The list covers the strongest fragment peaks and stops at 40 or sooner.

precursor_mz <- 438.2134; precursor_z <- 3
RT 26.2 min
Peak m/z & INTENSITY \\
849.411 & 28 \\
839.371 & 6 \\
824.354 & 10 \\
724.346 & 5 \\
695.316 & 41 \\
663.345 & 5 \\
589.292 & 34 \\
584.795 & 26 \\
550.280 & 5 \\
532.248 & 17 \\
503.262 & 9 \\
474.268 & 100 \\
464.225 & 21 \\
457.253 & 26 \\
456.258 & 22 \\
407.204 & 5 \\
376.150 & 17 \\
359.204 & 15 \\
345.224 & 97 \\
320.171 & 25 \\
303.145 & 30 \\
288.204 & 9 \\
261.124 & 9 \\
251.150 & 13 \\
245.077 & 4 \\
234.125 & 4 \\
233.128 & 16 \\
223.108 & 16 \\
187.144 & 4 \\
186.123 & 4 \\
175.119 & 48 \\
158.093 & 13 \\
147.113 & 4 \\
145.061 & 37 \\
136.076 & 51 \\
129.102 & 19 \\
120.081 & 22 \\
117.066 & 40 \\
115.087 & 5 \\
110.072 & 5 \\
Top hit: GSYRPYDEGLR
Est. probability: 99%
PTMs: none
Explained intensity: 72%
Precursor neutral mass: 1311.618 Da
Order taken from the database: G1-S2, P5-Y6
Ions assigned:
y1: 175.119
y2: 288.204
y3: 345.224
y4: 474.268
y5: 589.292
y7: 849.411
y8++: 503.262
y9++: 584.795
b2: 145.061
b4: 464.225
b6: 724.346
b7: 839.371
y1-NH3: 158.093
y4-H2O: 456.258
a2: 117.066
int. PY-CO: 233.128
int. DE: 245.077
int. PY: 261.124
int. YR: 320.171
int. PYD: 376.150
int. SYR: 407.204
imm(Y): 136.076

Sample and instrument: The analysed material came from Homo sapiens. Fragmentation mode: HCD.